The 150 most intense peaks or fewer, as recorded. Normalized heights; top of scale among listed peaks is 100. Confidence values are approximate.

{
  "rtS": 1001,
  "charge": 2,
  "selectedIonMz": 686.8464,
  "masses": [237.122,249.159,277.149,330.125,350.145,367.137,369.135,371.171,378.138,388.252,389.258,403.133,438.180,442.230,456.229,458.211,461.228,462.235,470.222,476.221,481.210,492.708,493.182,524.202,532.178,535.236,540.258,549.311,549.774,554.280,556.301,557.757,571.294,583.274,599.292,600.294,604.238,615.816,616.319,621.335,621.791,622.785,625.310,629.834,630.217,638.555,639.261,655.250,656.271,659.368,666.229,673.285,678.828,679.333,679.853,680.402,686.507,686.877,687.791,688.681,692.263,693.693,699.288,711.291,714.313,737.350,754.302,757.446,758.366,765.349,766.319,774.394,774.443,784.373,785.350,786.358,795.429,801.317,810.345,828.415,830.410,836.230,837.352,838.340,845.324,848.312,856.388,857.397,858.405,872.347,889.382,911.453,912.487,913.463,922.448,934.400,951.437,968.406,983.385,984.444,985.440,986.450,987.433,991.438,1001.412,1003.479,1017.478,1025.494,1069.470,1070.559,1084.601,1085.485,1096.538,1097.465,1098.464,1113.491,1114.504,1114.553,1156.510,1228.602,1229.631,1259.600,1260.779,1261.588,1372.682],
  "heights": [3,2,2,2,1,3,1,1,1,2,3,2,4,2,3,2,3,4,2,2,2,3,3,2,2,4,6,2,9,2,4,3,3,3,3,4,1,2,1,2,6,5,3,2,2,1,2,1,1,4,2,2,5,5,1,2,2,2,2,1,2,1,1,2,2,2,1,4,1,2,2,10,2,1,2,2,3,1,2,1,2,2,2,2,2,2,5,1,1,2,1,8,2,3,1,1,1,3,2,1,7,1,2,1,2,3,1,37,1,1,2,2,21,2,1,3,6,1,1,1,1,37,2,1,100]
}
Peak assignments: 388.252 y3 +QLK, 659.368 y6 +AAE, 774.394 y7 +D, 911.453 y8 +H, 456.229 y8++, 1025.494 y9 +N, 1096.538 y10 +A, 1259.600 y11 +Y, 277.149 b2 +IY, 462.235 b4 +AN, 599.292 b5 +H, 714.313 b6 +D, 785.350 b7 +A, 856.388 b8 +A, 985.440 b9 +E, 1113.491 b10 +Q, 571.294 y5-NH3, 540.258 y10-NH3++, 621.791 y11-NH3++, 968.406 b9-NH3, 249.159 a2, 1372.682 p, 857.397 b8 13C, 986.450 b9 13C
Potential peptides:
* IYANHDAAEQLK 99%
Mods: none; Matched intensity: 57%; Backbone bonds with an ion: 10 of 11; Observed mass: 1371.678 Da

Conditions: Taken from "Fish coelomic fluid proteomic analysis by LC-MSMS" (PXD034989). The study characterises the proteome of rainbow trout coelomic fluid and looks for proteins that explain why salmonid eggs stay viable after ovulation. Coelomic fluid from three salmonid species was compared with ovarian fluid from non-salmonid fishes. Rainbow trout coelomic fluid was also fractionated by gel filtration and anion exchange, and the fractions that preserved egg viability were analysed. Proteins were proteolysed with trypsin. Instrument used: timsTOF Pro.